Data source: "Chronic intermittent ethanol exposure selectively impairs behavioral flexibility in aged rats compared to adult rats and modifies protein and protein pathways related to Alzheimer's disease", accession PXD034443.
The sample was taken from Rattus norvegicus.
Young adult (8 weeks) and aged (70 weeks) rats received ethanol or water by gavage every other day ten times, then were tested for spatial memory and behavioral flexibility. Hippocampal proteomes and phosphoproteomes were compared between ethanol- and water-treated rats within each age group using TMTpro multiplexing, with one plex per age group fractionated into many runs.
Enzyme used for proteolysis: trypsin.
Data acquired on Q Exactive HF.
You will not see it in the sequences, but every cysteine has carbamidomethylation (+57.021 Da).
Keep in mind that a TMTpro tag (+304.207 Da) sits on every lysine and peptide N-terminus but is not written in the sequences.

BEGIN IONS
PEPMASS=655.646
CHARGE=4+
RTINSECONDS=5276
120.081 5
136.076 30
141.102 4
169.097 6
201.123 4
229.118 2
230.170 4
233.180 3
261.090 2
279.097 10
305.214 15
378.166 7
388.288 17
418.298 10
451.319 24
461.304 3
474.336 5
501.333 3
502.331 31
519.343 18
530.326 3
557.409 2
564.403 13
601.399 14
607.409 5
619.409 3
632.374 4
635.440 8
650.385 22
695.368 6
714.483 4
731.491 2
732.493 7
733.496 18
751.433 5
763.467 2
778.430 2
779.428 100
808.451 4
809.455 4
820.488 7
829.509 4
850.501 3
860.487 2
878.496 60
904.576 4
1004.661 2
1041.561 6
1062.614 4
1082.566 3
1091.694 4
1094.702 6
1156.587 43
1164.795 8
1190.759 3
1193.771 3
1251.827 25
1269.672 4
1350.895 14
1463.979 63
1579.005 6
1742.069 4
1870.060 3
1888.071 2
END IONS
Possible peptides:
1. ITMEVYDLVSKPAIK 0.99
Mods: only the fixed ones
Chemical formula: C102[13C]21H206N20[15N]6O32S
Calculated monoisotopic mass: 2618.5539 Da
Bonds covered: 14 of 14
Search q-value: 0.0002
Observed mass: 2618.555 Da
Residues the ladder does not order: none
Peak assignments: 136.076 = imm Y, 141.102 = internal PA-CO, 169.097 = internal PA, 201.123 = internal EV-CO, 229.118 = internal EV, 261.090 = internal ME, 279.097 = internal YD, 305.214 = whole tag, 378.166 = internal VYD, 418.298 = b1, 451.319 = y1, 501.333 = b2-H2O, 519.343 = b2, 564.403 = y2, 601.399 = internal KPA, 619.409 = internal VSK, 632.374 = b3-H2O, 635.440 = y3, 650.385 = b3, 714.483 = y4-H2O, 732.493 = y4, 751.433 = a4, 779.428 = b4, 850.501 = a5, 860.487 = b5-H2O, 878.496 = b5, 1041.561 = b6, 1156.587 = b7, 1164.795 = y5, 1251.827 = y6, 1269.672 = b8, 1350.895 = y7, 1463.979 = y8, 1579.005 = y9, 1742.069 = y10, 1870.060 = b11-H2O, 1888.071 = b11